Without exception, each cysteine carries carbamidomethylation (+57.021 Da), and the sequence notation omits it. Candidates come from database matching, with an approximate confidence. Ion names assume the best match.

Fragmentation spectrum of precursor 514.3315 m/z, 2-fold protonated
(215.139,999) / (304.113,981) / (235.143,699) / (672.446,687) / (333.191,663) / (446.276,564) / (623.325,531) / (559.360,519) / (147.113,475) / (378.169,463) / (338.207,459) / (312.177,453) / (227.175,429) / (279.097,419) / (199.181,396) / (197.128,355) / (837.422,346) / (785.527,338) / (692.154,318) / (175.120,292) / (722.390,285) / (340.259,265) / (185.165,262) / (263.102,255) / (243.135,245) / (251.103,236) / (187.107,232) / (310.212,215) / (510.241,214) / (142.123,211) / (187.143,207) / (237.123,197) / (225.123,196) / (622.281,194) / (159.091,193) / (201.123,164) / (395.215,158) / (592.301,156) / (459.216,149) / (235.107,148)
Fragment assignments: y1 +K at 147.113; y2 +W at 333.191; y3 +L at 446.276; y4 +L at 559.360; y5 +L at 672.446; y6 +I at 785.527; b2 +EL at 243.135; b2-H2O at 225.123; b3-H2O at 338.207; a2 at 215.139; int(LIL) at 340.259; immonium W at 159.091
Peptide call: ELILLLWK
Match probability: 99%
Modifications: none | Calculated monoisotopic mass: 1026.6478 Da | Cleavages seen: 6 of 7 | Neutral mass: 1026.648 Da | Order not fixed by the main ion series: E1-L2

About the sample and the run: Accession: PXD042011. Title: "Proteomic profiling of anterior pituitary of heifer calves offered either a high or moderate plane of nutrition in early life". Biological source: Bos taurus. Conditions of this sample: material: anterior pituitary; time: 21 weeks of age. Digest: trypsin. Instrument used: Q Exactive HF. Fragmentation used: HCD.